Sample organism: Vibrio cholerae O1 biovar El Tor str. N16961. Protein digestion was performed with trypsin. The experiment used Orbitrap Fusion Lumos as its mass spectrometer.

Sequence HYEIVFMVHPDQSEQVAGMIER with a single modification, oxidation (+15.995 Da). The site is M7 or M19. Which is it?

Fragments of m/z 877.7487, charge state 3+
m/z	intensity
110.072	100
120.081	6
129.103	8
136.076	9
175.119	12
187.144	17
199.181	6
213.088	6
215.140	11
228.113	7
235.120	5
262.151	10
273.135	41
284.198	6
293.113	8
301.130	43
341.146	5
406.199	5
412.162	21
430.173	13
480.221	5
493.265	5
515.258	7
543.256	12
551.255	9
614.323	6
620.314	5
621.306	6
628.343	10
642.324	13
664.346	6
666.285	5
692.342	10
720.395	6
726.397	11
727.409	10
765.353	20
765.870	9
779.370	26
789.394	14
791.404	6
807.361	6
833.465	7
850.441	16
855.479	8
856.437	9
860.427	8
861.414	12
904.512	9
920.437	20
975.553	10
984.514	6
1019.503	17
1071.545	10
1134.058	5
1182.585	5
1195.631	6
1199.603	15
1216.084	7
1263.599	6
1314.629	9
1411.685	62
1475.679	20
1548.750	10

M19 is the modified position, so the peptide reads HYEIVFMVHPDQSEQVAGM[Oxidation]IER. When tested against b7 at 920.437, b8 at 1019.503 and y13 at 1475.679, the placement at M19 holds and the placement at M7 does not.

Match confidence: 0.99
Annotated peaks: 110.072 imm. H; 120.081 imm. F; 136.076 imm. Y; 175.119 y1; 213.088 int PD; 235.120 int HP; 273.135 a2; 293.113 int YE; 301.130 b2; 341.146 int PDQ; 406.199 int YEI; 412.162 b3-H2O; 430.173 b3; 543.256 b4; 621.306 y5; 628.343 y6-CH4SO; 642.324 b5; 692.342 y6; 727.409 y7-CH4SO; 789.394 b6; 791.404 y7; 920.437 b7; 984.514 y9-CH4SO; 1019.503 b8; 1071.545 y10-CH4SO; 1199.603 y11-CH4SO; 1263.599 y11; 1314.629 y12-CH4SO; 1411.685 y13-CH4SO; 1475.679 y13; 1548.750 y14-CH4SO